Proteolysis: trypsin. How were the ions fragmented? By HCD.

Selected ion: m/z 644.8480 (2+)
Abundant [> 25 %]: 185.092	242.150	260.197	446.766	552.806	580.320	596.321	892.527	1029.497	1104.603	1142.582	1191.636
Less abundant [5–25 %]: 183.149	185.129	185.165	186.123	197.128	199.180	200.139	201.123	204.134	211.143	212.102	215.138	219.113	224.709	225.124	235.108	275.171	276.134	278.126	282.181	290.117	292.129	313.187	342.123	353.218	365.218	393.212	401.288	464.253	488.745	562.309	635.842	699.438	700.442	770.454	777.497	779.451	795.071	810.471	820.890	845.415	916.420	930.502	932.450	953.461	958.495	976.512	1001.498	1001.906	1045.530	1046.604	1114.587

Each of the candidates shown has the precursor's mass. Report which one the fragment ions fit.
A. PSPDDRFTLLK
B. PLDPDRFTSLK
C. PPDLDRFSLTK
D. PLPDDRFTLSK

PSPDDRFTLLK, choice A. Series b and y, matched ions: 12 for A, 6 for B, 3 for C and 4 for D.

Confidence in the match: secure, 99%
Peak labels: 260.197: y2+, 777.497: y6+, 892.527: y7+, 446.766: y7++, 1104.603: y9+, 552.806: y9++, 1191.636: y10+, 596.321: y10++, 185.092: b2+, 916.420: b8+, 1029.497: b9+, 1142.582: b10+, 1001.498: a9+, 1114.587: a10+, 635.842: prec-H2O++, 197.128: TL-H2O internal, 215.138: TL internal